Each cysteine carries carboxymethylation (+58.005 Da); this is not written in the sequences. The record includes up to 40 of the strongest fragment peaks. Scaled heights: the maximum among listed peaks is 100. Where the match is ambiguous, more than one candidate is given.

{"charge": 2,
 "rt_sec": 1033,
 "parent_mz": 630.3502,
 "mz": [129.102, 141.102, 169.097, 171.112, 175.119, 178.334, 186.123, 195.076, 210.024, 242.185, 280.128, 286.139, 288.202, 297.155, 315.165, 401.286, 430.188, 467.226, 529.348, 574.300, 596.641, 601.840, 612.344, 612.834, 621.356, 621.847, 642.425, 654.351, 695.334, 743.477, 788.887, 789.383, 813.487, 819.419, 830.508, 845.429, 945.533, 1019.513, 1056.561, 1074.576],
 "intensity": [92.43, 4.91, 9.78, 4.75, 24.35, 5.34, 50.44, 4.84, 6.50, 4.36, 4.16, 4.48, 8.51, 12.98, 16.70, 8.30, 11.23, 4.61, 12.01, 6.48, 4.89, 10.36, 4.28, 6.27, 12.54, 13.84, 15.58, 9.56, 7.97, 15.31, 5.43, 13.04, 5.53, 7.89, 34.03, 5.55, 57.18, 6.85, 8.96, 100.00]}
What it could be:
1) GKEDSTLQLLR: confident
Modifications: none
Theoretical neutral mass: 1258.6881 Da
Share of listed intensity explained: 62%
Backbone bonds with an ion: 10 of 10
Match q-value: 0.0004
Source protein: Protein chibby homolog 2 (CBY2, Q8NA61)
Residues: 241-251
Precursor neutral mass: 1258.686 Da
Order taken from the database: none
Annotation: {"y1": 175.119, "y2": 288.202, "y3": 401.286, "y4": 529.348, "y5": 642.425, "y6": 743.477, "y7": 830.508, "y8": 945.533, "y9": 1074.576, "y10(2+)": 601.840, "b2": 186.123, "b3": 315.165, "b4": 430.188, "y7-17": 813.487, "y9-18": 1056.561, "b2-17": 169.097, "b3-18": 297.155}

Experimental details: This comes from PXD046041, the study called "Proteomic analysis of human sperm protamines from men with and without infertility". organism=Homo sapiens. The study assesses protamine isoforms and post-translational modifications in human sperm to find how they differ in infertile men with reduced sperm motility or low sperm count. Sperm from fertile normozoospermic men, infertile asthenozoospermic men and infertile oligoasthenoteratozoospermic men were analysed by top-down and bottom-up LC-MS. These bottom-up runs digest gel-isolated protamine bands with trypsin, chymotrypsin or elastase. Sample conditions: material: sperm; extract: acid-extracted protamines, gel bands of protamine 1 and 2. Digest: trypsin. The instrument was Orbitrap Fusion Lumos.